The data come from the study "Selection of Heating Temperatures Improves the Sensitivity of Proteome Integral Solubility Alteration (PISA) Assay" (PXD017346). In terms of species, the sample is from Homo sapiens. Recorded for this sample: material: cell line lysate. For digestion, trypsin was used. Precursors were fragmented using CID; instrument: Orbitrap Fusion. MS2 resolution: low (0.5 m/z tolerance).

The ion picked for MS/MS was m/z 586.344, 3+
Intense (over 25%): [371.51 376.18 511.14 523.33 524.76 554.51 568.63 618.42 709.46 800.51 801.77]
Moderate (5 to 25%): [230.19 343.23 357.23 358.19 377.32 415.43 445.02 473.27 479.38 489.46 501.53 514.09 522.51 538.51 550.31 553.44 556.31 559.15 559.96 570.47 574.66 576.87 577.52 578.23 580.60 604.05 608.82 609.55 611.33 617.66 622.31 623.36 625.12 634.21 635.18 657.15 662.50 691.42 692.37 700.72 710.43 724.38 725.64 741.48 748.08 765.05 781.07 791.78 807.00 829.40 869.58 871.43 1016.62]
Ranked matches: {"[+229.1629]-RLLEFC[+57.0215]SVFK[+229.1629]": "99%"}
Mods: a TMT 6/10/11-plex tag on the N-terminus, carbamidomethylation on C6 and a TMT 6/10/11-plex tag on K10; Calculated mass: 1756.0111 Da; Share of listed intensity explained: 47%; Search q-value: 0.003; From protein: Cyclin-H (CCNH, P51946); Species: Homo sapiens; Observed mass: 1756.010 Da; Order not shown by the fragments: R1-E4
Peak annotations: 358.19 a1 or y1-18 | 371.51 b4^2 | 376.18 y1 | 377.32 y1 M+1 | 445.02 b5^2 | 523.33 y2 | 524.76 b6^2 | 568.63 b7^2 | 580.60 precursor-18^3 | 608.82 b8-18^2 | 622.31 y3 | 623.36 y3 M+1 | 691.42 b9^2 or y4-18 | 692.37 y4-17 | 709.46 y4 | 710.43 y4 M+1 | 724.38 b4-17 | 741.48 b4 | 869.58 y5 | 871.43 b5-17 | 1016.62 y6